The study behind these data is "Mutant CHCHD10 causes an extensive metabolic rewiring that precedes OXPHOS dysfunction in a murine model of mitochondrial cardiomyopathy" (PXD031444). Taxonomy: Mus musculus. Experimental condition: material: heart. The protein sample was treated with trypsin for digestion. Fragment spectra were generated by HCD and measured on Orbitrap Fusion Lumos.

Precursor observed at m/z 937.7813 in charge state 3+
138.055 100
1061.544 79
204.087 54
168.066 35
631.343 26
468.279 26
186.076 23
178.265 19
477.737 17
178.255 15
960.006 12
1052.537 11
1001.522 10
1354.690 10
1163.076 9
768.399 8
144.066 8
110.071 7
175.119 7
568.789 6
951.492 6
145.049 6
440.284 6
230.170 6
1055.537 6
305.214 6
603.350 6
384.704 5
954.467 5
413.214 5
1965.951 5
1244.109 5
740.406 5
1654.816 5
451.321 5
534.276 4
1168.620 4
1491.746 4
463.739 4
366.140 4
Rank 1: [TMTpro]-YYHGELSYLN[Glycan:HexNAc2Hex3]VTR
Reliability: 90%
Elemental formula: C116[13C]7H188N22[15N]2O50 | Theoretical neutral mass: 2810.3082 Da | Error: +4.9 ppm | Explained intensity: 80% | Backbone bonds with an ion: 7 of 12 | Neutral mass: 2810.322 Da
Peaks accounted for: y1 175.119, b1 468.279, b2 631.343, b3 768.399, b3^2 384.704, b4^2 413.214, b5 954.467, b5^2 477.737, b6^2 534.276, b7-H2O^2 568.789, a1 440.284, a2 603.350, a3 740.406, HexNAc fragment 138.055, HexNAc fragment 144.066, HexNAc-2H2O 168.066, HexNAc-H2O 186.076, HexNAc 204.087, HexHexNAc 366.140, Y0^2 960.006, Y1^2 1061.544, Y2^2 1163.076, Y3^2 1244.109, imm. H 110.071, tag ion 305.214